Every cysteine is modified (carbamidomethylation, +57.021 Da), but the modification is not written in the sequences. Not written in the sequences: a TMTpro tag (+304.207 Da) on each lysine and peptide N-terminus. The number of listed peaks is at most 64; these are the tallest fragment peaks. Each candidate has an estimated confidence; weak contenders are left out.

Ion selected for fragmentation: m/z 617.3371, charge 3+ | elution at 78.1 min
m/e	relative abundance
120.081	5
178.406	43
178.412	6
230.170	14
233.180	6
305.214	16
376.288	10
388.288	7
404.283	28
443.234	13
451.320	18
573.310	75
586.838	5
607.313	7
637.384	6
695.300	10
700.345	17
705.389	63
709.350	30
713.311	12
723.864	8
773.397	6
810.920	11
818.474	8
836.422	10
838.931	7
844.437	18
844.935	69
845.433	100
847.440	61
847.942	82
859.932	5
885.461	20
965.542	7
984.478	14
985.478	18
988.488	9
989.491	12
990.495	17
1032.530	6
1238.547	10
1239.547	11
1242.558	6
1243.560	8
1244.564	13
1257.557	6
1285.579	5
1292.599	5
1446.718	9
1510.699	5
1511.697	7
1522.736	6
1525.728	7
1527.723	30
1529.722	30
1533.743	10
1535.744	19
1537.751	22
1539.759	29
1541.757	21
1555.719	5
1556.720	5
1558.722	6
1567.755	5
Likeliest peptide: VWDLFPEADK, carrying a sodium ion in place of a proton (+21.982 Da) at an undetermined site (highly likely, 90%)
Observed mass: 1848.989 Da
Identified fragments: 573.31 (y(7)++), 705.39 (b(3)), 404.28 (b(1)), 885.46 (y(5)), 451.32 (y(1)), 305.21 (cleaved tag), 443.23 (y(5)++), 376.29 (a(1)), 1446.72 (y(9)), 818.47 (b(4)), 723.86 (y(9)++), 965.54 (b(5)), 637.38 (y(3)), 1032.53 (y(6)), 120.08 (imm(F))

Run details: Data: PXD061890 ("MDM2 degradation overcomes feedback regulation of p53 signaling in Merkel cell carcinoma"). Taxonomy: Homo sapiens. Digested with trypsin. Run on Orbitrap Fusion Lumos, fragmented with HCD.